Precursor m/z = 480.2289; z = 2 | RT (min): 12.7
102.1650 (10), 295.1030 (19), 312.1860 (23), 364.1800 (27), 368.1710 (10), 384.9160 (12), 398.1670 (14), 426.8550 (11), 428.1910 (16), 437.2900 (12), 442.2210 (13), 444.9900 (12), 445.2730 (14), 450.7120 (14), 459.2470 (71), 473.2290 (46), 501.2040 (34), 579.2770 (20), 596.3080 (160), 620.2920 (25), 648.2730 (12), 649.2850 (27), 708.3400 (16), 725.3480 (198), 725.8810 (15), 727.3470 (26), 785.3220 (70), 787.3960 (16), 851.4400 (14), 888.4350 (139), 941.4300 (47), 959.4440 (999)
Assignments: 442.22 (y3-NH3); 459.25 (y3); 501.20 (b4); 579.28 (y4-NH3); 596.31 (y4); 648.27 (b5); 725.35 (y5); 785.32 (b6); 959.44 (p)
Best match: AYEHFHR
Reliability: 0.99
Competing matches: none close
Modified residues: none
Elemental formula: C44H58N14O11
Calculated mass: 958.4409 Da
Error: +2.4 ppm
Intensity explained: 74%
Cleavages seen: 5 of 6
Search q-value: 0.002
Protein: Periplakin (PPL, O60437)
Protein positions: 731-737
Protein's organism: Homo sapiens
Measured neutral mass: 958.443 Da
Specificity: one end was not made by the enzyme

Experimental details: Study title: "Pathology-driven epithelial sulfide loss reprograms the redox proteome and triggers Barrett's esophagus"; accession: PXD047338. Derived from Homo sapiens. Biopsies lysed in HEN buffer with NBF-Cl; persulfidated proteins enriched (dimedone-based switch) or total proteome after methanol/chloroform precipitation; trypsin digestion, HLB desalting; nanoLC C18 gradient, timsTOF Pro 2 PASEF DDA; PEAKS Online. The sample: material: esophageal biopsy. Digestion enzyme: trypsin. Instrument used: timsTOF Pro 2.